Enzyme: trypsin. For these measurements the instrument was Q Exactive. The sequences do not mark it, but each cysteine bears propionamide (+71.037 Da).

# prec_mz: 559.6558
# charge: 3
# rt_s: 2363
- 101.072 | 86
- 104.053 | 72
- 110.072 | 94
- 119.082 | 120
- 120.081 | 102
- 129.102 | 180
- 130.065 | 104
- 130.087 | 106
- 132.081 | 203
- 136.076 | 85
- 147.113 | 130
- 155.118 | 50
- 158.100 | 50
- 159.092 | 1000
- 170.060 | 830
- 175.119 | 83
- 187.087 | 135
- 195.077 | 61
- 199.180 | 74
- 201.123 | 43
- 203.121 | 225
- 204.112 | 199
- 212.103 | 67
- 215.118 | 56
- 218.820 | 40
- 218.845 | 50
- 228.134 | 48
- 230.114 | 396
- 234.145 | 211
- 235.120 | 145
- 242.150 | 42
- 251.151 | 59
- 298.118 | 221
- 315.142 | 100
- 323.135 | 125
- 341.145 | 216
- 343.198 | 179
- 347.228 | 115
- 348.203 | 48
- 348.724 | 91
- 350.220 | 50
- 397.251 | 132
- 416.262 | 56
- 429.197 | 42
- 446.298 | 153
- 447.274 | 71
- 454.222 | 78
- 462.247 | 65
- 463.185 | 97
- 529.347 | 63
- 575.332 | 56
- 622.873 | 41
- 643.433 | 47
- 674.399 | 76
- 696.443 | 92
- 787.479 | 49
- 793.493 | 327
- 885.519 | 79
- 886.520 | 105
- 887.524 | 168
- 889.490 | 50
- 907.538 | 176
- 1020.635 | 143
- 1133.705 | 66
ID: WQTQLINPHIVLSK
How sure: secure
Modifications: none | Precursor mass error: +2.7 ppm | Backbone bonds with an ion: 9 of 13 | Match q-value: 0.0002 | Observed mass: 1675.946 Da | Stretches of unproven order: W1-Q2, T3-Q4, H9-I10
Peak labels: Q immonium = 101.072; H immonium = 110.072; y1-H2O = 129.102; y1-NH3 = 130.087; y1 = 147.113; W immonium = 159.092; y2 = 234.145; b2-NH3 = 298.118; b2 = 315.142; internal TQL = 343.198; y3 = 347.228; internal PHI = 348.203; y6++ = 348.724; internal HIV = 350.220; y7++ = 397.251; y4 = 446.298; internal PHIV = 447.274; internal INPH = 462.247; y11-NH3++ = 622.873; y6 = 696.443; y7 = 793.493; y8 = 907.538; y10 = 1133.705